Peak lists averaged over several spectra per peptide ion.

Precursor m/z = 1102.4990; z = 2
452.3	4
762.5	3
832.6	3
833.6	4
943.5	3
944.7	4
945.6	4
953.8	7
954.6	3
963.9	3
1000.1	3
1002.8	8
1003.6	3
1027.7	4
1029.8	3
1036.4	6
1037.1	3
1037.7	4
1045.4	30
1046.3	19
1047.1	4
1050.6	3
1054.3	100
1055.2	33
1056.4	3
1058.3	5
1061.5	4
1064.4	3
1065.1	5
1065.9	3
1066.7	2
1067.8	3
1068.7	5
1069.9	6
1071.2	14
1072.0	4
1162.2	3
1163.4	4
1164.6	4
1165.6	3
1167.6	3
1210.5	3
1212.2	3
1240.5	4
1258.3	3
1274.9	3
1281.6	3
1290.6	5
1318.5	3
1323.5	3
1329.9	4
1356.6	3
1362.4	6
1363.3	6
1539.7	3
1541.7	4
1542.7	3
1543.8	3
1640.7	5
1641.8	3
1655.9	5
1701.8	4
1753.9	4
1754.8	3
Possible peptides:
1) NSHIITNYFS[Phospho]DSQILEDK | 80%
2) NSHIITNYFSDS[Phospho]QILEDK | 5%
The site of the modification is ambiguous.
From protein: MATH and LRR domain-containing protein PFE0570w (PFE0570w, Q8I3Z1) | Location: 7264-7281
Assigned peaks for the first candidate: {"832.6": "y_7", "1045.4": "y_17^2+", "452.3": "b_4", "943.5": "b_8", "1163.4": "y_10-98", "1541.7": "y_13-98", "762.5": "b_7-18", "1240.5": "b_10-17", "1164.6": "y_10-98 isotope", "1542.7": "y_13-98 isotope"}

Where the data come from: Sample origin: Plasmodium falciparum. The data were collected using CID fragmentation. Fragments were measured at unit resolution, so match them within 0.5 m/z.